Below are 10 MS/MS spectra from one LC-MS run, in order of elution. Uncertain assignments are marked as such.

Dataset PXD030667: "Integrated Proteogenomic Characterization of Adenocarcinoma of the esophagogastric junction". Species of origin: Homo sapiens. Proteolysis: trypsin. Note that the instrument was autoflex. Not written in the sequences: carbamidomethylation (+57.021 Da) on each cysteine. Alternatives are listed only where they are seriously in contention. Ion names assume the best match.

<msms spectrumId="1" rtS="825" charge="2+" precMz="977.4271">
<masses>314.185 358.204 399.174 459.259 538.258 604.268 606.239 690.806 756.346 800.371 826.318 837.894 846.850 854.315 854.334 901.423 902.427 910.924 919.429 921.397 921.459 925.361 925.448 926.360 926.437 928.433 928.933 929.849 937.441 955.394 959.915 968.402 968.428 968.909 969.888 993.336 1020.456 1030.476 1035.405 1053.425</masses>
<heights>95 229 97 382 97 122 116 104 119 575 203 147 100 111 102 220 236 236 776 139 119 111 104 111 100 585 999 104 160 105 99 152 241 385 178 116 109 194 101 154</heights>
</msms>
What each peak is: 358.204 (y3) | 459.259 (y4) | 756.346 (b8-H3PO4) | 800.371 (y7) | 854.334 (b8) | 901.423 (y8) | 902.427 (y8 M+1) | 925.361 (b9) | 926.360 (b9 M+1) | 928.433 (precursor-H3PO4²⁺) | 928.933 (precursor-H3PO4²⁺ M+1) | 968.428 (precursor-H2O²⁺) | 968.909 (precursor-NH3²⁺) | 1035.405 (b10-H2O) | 1053.425 (b10)
Peptide call: S[Phospho]PSKSSAEAQTPEDTPNK
ID confidence: weak, 40%
Alternative assignments: SPSKS[Phospho]SAEAQTPEDTPNK (very weak, 20%); SPS[Phospho]KSSAEAQTPEDTPNK (very weak, 15%); SPSKSS[Phospho]AEAQTPEDTPNK (very weak, 10%)

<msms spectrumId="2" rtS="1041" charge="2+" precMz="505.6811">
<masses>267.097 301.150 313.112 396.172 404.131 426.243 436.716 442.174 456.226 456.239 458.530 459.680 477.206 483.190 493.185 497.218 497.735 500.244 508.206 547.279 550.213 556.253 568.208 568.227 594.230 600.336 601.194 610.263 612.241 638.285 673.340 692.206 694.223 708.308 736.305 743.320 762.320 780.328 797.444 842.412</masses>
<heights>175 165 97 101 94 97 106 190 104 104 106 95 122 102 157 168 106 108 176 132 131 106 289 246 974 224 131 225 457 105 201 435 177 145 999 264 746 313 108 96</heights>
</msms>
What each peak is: 301.150 (y3) | 612.241 (b6-H3PO4) | 692.206 (b6-H2O) | 780.328 (b8-H3PO4)
Peptide call: TS[Phospho]PPCSPAN
ID confidence: weak, 40%
Alternative assignments: TSPPCS[Phospho]PAN (very weak, 30%)

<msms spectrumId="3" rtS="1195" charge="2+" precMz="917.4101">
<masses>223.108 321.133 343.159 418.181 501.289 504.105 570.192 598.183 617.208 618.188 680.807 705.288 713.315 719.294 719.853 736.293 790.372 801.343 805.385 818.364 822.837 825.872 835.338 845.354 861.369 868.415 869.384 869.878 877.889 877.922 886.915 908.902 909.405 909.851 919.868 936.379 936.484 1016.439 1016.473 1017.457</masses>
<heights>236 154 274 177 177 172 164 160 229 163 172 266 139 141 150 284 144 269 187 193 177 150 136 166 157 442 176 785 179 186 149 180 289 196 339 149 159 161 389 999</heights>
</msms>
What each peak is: 343.159 (b3) | 501.289 (y4) | 680.807 (y12²⁺) | 719.294 (b7) | 790.372 (a8) | 801.343 (b8-NH3) | 818.364 (b8) | 835.338 (b15-H2O²⁺) | 868.415 (precursor-H3PO4²⁺) | 908.902 (precursor-NH3²⁺) | 909.405 (precursor-NH3²⁺ M+1) | 1016.439 (y8)
Peptide call: IDNMSSAVPNHS[Phospho]PEKK
ID confidence: weak, 50%

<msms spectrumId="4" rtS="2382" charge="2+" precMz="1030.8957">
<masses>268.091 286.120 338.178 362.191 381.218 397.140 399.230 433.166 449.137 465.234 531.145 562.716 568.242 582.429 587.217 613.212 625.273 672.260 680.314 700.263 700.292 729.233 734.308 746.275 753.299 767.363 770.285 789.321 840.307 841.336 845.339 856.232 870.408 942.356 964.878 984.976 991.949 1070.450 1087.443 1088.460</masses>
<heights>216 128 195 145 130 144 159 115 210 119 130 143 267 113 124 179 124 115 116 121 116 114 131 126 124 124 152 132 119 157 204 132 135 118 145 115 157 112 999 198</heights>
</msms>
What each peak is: 338.178 (y2) | 433.166 (b4-H2O) | 568.242 (y4) | 845.339 (y6) | 942.356 (y7-NH3) | 1087.443 (y9)
Peptide call: FSSEES[Phospho]NLGANNYDDYR
ID confidence: very weak, 30%
Alternative assignments: FSS[Phospho]EESNLGANNYDDYR (very weak, 20%); FS[Phospho]SEESNLGANNYDDYR (very weak, 20%)

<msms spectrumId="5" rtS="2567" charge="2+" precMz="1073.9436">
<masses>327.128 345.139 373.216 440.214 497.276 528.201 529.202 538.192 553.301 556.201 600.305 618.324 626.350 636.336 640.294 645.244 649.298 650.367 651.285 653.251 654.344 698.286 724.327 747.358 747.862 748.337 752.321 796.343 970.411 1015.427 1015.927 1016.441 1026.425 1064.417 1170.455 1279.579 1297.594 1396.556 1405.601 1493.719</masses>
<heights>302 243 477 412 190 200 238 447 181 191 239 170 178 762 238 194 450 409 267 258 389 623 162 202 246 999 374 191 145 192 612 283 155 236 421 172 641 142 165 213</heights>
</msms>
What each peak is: 345.139 (b4-H3PO4) | 373.216 (y3) | 528.201 (y9-H2O²⁺) | 538.192 (b5-H2O) | 556.201 (b5) | 649.298 (y12-H3PO4²⁺) | 650.367 (y6-H3PO4) | 651.285 (y5) | 653.251 (b6) | 654.344 (b7-H3PO4) | 698.286 (y12²⁺) | 724.327 (a7) | 747.358 (y14-H3PO4²⁺) | 747.862 (y14-H3PO4²⁺ M+1) | 748.337 (y6) | 752.321 (b7) | 796.343 (y14²⁺) | 1170.455 (y10) | 1297.594 (y12-H3PO4) | 1493.719 (y14-H3PO4)
Peptide call: SSS[Phospho]TLPVPQPSS[Phospho]APPT[Phospho]PTR
ID confidence: very weak, 20%
Alternative assignments: SS[Phospho]STLPVPQPSS[Phospho]APPT[Phospho]PTR (very weak, 15%); SSS[Phospho]TLPVPQPS[Phospho]SAPPT[Phospho]PTR (very weak, 15%); SS[Phospho]STLPVPQPS[Phospho]SAPPT[Phospho]PTR (very weak, 10%)

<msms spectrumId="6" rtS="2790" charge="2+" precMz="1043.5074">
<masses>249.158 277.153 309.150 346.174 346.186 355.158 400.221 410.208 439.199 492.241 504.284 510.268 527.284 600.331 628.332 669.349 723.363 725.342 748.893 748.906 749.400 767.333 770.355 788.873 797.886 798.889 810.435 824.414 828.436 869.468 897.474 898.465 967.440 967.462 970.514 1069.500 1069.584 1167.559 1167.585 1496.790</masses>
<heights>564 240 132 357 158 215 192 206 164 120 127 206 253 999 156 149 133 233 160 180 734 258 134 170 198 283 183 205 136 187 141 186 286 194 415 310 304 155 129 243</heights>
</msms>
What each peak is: 249.158 (a2) | 277.153 (b2) | 346.174 (b3-H2O) | 355.158 (int(PGEA)) | 492.241 (b4) | 600.331 (y6) | 669.349 (y7-H3PO4) | 748.893 (y16-H3PO4²⁺) | 767.333 (y7) | 788.873 (y16-H2O²⁺) | 797.886 (y16²⁺) | 869.468 (y9-H3PO4) | 967.440 (y9) | 970.514 (y10-H3PO4) | 1069.584 (y11-H3PO4) | 1167.559 (y11) | 1496.790 (y16-H3PO4)
Peptide call: YISQPGSSVVTSLS[Phospho]PGEAVK
ID confidence: strong, 90%
PTMs: phosphorylation on S14
Stretches of unproven order: Y1-I2, S3-Q4, P5-V9, V10-T11, S12-L13, P15-K20

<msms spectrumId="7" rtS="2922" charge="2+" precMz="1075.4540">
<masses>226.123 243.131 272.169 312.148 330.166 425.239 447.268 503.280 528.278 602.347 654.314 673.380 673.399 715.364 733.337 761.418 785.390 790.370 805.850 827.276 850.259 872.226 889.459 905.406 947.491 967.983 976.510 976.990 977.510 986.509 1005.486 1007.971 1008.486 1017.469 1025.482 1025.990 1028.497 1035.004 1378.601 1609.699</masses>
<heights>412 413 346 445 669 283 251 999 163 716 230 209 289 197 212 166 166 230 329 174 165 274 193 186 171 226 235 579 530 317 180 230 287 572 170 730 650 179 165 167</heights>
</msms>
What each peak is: 243.131 (b2) | 312.148 (b3-H2O) | 330.166 (b3) | 425.239 (b4-H2O) | 503.280 (y5) | 602.347 (y6) | 673.380 (y7) | 790.370 (b7-H3PO4) | 889.459 (y9) | 905.406 (y17-H3PO4²⁺) | 1609.699 (y15-H3PO4)
Peptide call: LESLYS[Phospho]DEEDESAVGADKI
ID confidence: moderate, 80%

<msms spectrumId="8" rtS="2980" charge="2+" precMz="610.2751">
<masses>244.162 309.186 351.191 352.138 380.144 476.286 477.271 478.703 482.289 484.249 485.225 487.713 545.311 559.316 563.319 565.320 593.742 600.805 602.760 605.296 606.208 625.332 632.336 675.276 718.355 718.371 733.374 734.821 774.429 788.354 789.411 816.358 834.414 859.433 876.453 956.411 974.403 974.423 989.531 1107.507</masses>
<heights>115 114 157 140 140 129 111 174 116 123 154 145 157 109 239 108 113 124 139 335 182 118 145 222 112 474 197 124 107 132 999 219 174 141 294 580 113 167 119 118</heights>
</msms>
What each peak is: 476.286 (int(PPPLA)) | 563.319 (int(PPPLAS)) | 605.296 (b6-H3PO4) | 606.208 (b5) | 718.371 (b7-H3PO4) | 788.354 (a7) | 789.411 (b8-H3PO4) | 816.358 (b7) | 876.453 (b9-H3PO4) | 956.411 (b9-H2O) | 974.423 (b9) | 989.531 (b10-H3PO4)
Peptide call: TET[Phospho]PPPLASLN
ID confidence: weak, 55%
Alternative assignments: T[Phospho]ETPPPLASLN (weak, 40%)

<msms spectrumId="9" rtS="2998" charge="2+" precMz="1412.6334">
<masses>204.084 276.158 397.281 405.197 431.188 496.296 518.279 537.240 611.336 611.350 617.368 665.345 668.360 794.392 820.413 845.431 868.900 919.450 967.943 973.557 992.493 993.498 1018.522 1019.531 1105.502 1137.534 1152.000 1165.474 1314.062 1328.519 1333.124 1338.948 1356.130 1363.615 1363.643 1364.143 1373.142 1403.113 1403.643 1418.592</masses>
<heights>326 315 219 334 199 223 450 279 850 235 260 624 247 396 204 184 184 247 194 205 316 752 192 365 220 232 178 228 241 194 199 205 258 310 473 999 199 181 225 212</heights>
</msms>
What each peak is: 276.158 (y2) | 405.197 (y3) | 518.279 (y4) | 665.345 (y5) | 794.392 (y6) | 992.493 (y8) | 993.498 (y8 M+1) | 1363.615 (y26²⁺) | 1403.113 (precursor-H2O²⁺) | 1403.643 (precursor-NH3²⁺) | 1418.592 (y12)
Peptide call: PTLLANGGHGVEGSDT[Phospho]TGSPTEFLEEK at M+1
ID confidence: strong, 90%
PTMs: phosphorylation on T16
Stretches of unproven order: T2-D15, T16-S19, P20-T21, E26-K27

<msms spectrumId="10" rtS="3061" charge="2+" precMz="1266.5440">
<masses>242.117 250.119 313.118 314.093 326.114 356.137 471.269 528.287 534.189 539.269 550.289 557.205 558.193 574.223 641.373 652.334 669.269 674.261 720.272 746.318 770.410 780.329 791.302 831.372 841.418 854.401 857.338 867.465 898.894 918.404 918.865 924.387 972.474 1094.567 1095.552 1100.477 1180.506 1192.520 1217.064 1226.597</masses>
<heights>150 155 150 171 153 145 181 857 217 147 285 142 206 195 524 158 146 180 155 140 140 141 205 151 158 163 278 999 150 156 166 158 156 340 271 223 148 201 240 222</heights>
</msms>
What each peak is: 471.269 (y4) | 528.287 (y5) | 557.205 (b5-NH3) | 574.223 (b5) | 641.373 (y6) | 720.272 (b6-NH3) | 770.410 (y7) | 791.302 (b7-NH3) | 867.465 (y8) | 1094.567 (y11-H3PO4) | 1192.520 (y11)
Peptide call: SWGENYAGSSGLMSAS[Phospho]PELGPAQR
ID confidence: moderate, 80%
Alternative assignments: SWGENYAGSSGLMS[Phospho]ASPELGPAQR (very weak, 10%)